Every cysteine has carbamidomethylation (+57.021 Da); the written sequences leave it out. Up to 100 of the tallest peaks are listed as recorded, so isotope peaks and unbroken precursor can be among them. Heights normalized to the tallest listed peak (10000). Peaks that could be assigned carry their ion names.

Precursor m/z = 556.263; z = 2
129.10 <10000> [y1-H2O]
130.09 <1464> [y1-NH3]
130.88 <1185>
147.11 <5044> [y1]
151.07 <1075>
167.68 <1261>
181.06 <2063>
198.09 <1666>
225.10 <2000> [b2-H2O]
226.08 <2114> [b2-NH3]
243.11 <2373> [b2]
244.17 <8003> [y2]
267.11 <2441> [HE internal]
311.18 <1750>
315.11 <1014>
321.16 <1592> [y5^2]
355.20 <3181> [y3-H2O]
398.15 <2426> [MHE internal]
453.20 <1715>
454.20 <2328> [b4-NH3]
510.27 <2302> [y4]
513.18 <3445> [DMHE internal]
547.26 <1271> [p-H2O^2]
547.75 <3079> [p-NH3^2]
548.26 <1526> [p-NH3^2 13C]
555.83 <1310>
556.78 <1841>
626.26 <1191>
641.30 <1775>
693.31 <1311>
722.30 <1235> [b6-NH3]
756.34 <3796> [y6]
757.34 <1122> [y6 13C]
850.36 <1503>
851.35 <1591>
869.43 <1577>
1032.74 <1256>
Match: QNIDMHEPK
Conf.: secure, 99%
Alternatives: none in contention
Chemical formula: C46H74N14O16S
Bonds covered: 6 of 8
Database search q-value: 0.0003
Order not shown by the fragments: Q1-N2, H6-E7

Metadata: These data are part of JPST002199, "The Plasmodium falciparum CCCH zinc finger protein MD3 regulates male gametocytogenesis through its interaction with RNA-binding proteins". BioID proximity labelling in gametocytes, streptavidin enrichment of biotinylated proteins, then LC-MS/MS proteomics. Sample conditions: organism: Plasmodium falciparum. The digest was prepared with trypsin. The spectra were recorded with HCD fragmentation.